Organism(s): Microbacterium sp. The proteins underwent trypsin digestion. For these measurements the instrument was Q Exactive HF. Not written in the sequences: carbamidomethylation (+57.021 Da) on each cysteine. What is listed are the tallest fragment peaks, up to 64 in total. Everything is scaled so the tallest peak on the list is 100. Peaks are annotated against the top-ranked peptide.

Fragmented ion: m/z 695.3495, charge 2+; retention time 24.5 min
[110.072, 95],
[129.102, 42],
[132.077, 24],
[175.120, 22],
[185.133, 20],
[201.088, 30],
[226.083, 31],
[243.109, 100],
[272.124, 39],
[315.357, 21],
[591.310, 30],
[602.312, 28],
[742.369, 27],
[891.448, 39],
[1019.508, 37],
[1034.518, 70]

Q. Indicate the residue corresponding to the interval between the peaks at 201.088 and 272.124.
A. Gap 71.036: alanine (A), residue mass 71.037.

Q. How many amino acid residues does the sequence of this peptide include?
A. 13 residues long.

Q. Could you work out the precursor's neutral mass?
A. 1388.684 Da, i.e. (m/z − 1.00728) × 2.

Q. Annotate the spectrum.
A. 175.120 y1+ | 591.310 y5+ | 891.448 y8+ | 1019.508 y9+ | 201.088 b2+ | 272.124 b3+

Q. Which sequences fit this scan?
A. EAAVQNSVSLESR [firm]